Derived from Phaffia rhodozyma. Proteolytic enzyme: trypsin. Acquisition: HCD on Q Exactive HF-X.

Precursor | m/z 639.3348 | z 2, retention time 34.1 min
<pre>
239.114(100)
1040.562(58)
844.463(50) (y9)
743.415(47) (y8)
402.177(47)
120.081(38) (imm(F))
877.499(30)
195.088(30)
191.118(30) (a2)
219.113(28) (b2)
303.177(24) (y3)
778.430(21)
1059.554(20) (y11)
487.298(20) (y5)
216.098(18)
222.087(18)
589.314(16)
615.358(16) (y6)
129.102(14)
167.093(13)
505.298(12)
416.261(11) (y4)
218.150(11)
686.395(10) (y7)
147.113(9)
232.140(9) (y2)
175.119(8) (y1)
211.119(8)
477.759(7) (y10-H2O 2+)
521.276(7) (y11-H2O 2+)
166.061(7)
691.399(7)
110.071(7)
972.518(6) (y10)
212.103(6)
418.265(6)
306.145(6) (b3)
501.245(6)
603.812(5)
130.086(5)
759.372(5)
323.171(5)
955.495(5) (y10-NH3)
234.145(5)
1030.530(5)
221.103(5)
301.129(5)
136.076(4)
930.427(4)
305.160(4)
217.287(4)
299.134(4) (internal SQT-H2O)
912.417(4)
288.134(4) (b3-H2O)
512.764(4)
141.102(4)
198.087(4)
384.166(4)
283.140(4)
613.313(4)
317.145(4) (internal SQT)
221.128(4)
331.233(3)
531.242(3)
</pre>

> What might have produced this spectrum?
FASQTGAQAIAGR
How sure: 0.99

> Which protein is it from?
Small ribosomal subunit protein uS2 (RPS0, A0A0F7SN32), residues 92 to 104.